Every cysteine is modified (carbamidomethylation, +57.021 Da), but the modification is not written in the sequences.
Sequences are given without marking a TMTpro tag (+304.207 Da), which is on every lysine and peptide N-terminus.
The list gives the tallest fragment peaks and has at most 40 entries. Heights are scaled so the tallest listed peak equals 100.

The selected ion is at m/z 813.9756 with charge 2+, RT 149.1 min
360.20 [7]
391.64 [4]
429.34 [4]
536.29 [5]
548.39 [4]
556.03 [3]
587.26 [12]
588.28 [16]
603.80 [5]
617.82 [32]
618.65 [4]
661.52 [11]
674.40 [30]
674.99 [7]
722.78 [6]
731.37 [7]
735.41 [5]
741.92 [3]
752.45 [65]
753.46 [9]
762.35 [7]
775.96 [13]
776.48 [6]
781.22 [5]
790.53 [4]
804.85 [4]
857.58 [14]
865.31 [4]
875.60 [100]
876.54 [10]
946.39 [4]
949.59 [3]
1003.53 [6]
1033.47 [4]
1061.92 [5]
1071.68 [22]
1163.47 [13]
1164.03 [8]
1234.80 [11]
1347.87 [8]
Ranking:
  ASVVTLPVYLNF (prob. 0.99)
Mods: only the fixed ones | Formula: C72[13C]7H124N14[15N]2O20 | Intensity explained: 53% | Backbone bonds with an ion: 5 of 11 | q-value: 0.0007 | Taxon: Mus musculus | Termini: one end was not made by the enzyme
Fragment assignments: {"752.45": "y6", "661.52": "b4", "875.60": "b6", "1071.68": "b8", "1234.80": "b9", "1347.87": "b10", "735.41": "y6-17", "949.59": "y8-17", "857.58": "b6-18", "753.46": "y6 isotope", "876.54": "b6 isotope"}

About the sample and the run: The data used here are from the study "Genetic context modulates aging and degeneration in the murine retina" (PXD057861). Origin (species): Mus musculus. Conditions of this sample: material: retina; mixed conditions: nine mouse strains at 4, 12 and 18 months, both sexes, plus pooled carrier channel. Enzymatic digestion was performed using trypsin. Precursors were fragmented using CID; instrument: Orbitrap Eclipse. Fragment tolerance: 0.5 m/z.